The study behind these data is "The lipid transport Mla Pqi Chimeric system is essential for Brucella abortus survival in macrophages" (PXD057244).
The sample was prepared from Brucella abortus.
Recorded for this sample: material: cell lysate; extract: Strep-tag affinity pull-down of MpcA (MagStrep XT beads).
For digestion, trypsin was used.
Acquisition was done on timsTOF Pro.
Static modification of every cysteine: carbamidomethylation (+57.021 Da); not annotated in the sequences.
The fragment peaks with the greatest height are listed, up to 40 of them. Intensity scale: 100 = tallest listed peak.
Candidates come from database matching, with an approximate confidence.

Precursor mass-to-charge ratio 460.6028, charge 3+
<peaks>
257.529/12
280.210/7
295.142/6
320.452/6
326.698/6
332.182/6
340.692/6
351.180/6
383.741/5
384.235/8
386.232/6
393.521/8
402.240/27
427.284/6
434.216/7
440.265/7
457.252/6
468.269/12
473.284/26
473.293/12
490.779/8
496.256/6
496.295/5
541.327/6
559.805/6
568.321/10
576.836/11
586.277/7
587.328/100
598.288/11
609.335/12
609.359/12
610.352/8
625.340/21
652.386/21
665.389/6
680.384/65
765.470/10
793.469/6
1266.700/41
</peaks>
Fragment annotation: y3 +LNR at 402.240, y4 +A at 473.284, y5 +N at 587.328, y7 2+ +AL at 386.232, y10 2+ +RPQ at 576.836, y11 +N at 1266.700, b3 +LNR at 384.235, b5 +PQ at 609.335, b6 +A at 680.384, b6 2+ at 340.692, b7 +L at 793.469, y10-NH3 2+ at 568.321, y11-NH3 2+ at 625.340, b6-NH3 2+ at 332.182, a6 at 652.386, a7 at 765.470
Ranked matches:
1. LNRPQALNALNR - secure
Modified residues: none; Molecular formula: C58H102N22O17; Error: +5.2 ppm; Intensity explained: 67%; Backbone bonds with an ion: 8 of 11; From protein: enoyl-CoA hydratase (BruAb1_2157, Q57A82); Observed mass: 1378.787 Da